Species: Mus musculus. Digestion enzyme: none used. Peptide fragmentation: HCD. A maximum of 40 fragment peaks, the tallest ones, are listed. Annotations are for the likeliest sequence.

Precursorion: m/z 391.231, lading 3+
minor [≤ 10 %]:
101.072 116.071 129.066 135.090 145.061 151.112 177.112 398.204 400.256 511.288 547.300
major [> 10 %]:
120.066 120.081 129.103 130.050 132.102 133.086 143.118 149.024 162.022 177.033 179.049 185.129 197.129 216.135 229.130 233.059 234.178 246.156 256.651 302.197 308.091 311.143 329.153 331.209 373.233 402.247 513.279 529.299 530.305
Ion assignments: 246.156 -> y2, 402.247 -> y4, 530.305 -> y5, 216.135 -> b2, 400.256 -> b4, 529.299 -> b5, 229.130 -> y2-NH3, 513.279 -> y5-NH3, 511.288 -> b5-H2O, 101.072 -> imm(Q)
Candidates:
* SKALELQGVRA | 0.99
PTMs: none
Monoisotopic mass: 1170.6721 Da
Intensity explained: 30%
Backbone bonds with an ion: 6 of 10
Protein: Tetratricopeptide repeat protein 36 (Ttc36, Q8VBW8)
Position in protein: 48-58
Protein's organism: Mus musculus
Stretches of unproven order: S1-K2, A3-L4, G8-V9, R10-A11